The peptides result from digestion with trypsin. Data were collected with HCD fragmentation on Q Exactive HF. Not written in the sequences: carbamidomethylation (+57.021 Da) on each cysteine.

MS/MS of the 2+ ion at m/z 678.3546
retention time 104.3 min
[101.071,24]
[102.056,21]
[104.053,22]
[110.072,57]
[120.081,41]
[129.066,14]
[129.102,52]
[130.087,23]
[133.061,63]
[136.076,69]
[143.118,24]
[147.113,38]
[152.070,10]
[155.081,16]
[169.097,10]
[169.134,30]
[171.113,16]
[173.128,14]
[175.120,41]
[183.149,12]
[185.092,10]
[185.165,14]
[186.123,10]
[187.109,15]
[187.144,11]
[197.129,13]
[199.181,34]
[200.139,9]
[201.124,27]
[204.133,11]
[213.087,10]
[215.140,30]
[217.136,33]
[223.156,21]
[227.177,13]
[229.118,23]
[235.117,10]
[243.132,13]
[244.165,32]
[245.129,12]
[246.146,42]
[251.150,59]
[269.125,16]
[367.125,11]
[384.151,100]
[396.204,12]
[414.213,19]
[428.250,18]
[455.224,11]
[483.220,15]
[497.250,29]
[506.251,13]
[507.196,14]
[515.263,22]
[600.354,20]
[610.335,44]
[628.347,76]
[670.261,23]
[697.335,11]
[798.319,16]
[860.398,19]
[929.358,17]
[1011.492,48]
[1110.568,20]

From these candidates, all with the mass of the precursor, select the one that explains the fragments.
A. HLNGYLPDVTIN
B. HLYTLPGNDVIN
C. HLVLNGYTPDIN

B, i.e. HLYTLPGNDVIN.

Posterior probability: 99%
Annotation: y1 (133.06); y2 (246.15); b2 (251.15); b3 (414.21); b4 (515.26); b5 (628.35); b9 (1011.49); b9++ (506.25); b10 (1110.57); y2-NH3 (229.12); b3-H2O (396.20); b4-H2O (497.25); b5-H2O (610.34); a2 (223.16); a5 (600.35); internal PGN (269.13); internal PGND (384.15); internal PGNDV (483.22); immonium H (110.07); immonium Y (136.08)